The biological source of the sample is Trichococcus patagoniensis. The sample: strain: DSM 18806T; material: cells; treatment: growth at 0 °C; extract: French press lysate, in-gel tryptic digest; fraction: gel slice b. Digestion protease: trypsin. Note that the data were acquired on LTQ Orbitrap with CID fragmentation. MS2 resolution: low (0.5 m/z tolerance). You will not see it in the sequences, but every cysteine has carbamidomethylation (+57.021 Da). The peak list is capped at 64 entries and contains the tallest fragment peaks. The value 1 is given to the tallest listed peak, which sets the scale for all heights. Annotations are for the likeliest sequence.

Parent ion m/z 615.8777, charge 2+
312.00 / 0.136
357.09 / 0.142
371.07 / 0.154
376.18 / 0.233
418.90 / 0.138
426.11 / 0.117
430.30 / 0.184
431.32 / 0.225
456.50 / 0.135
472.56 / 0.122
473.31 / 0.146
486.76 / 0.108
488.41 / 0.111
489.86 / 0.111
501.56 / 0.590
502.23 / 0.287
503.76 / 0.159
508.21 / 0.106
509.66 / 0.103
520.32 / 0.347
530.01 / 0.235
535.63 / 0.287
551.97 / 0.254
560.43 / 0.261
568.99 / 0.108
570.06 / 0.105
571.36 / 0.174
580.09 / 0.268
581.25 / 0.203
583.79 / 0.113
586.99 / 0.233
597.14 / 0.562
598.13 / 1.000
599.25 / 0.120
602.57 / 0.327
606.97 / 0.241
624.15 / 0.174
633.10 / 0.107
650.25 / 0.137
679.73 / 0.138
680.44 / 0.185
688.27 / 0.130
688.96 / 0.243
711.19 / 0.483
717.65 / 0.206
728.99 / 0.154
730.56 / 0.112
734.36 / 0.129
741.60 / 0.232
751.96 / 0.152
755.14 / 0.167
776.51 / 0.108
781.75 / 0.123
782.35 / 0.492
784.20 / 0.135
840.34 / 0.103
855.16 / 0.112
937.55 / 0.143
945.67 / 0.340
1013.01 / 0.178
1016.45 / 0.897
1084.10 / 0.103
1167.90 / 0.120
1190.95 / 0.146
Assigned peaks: 598.13 [y5], 711.19 [y6], 782.35 [y7], 945.67 [y8], 473.31 [y8++], 1016.45 [y9], 520.32 [b5], 633.10 [b6], 371.07 [y3-NH3], 606.97 [precursor-H2O++], 599.25 [y5 13C]
Best candidate: TLAYAIPLLQK
Probability correct: 99%
Molecular formula: C59H99N13O15; Monoisotopic mass: 1229.7384 Da; Explained intensity: 31%; Taxon: Trichococcus patagoniensis